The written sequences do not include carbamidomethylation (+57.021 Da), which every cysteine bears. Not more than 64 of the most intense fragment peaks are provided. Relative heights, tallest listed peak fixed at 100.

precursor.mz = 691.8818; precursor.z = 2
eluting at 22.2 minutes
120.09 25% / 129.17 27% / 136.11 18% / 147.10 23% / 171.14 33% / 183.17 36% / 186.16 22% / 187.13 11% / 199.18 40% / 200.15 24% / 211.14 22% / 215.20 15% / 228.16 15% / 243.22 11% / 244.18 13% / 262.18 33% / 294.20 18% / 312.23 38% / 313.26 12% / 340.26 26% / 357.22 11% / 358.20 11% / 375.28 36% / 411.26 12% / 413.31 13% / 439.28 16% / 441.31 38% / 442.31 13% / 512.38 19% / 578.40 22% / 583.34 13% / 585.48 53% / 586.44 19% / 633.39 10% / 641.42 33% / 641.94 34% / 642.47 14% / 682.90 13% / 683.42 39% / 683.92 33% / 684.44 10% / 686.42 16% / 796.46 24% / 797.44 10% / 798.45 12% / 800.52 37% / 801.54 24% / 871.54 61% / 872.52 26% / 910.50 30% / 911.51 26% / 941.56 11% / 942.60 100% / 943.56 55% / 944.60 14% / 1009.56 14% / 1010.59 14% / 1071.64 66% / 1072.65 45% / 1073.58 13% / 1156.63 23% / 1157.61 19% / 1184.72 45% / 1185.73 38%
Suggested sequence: TPLEAANTPILDK
Probability correct: 0.99
Precursor error: +2.7 ppm; Matched intensity: 61%; Bond coverage: 11 of 12; Protein's organism: Nitrosopumilus maritimus; Neutral mass: 1381.749 Da; Residues whose order the peaks leave open: P9-I10
Assignments: y9 942.60; y10 1071.64; y8 871.54; y9 M+1 943.56; y5 585.48; y11 1184.72; y10 M+1 1072.65; b2 199.18; b3 312.23; y11 M+1 1185.73; b4 441.31; y7 800.52; y3 375.28; y12^2 641.42; a2 171.14; y2 262.18; y1-H2O 129.17; y8 M+1 872.52; y7 M+1 801.54; y1 147.10; b5 512.38; y5 M+1 586.44; b3-H2O 294.20; y6 686.42; b4 M+1 442.31; a4 413.31; p-H2O^2 682.90; b6 583.34; y2-H2O 244.18; b8 798.45

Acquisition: Source species: Nitrosopumilus maritimus SCM1. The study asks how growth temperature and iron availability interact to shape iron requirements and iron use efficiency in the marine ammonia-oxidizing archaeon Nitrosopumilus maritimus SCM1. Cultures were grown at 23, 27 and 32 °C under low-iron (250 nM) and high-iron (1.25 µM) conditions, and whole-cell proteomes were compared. Sample details: strain: SCM1; material: whole cells; medium: trace metal clean medium with 1 mM ammonia. The sample was digested using trypsin. Run on Orbitrap Fusion. Fragment masses are of low resolution, good to about 0.5 m/z.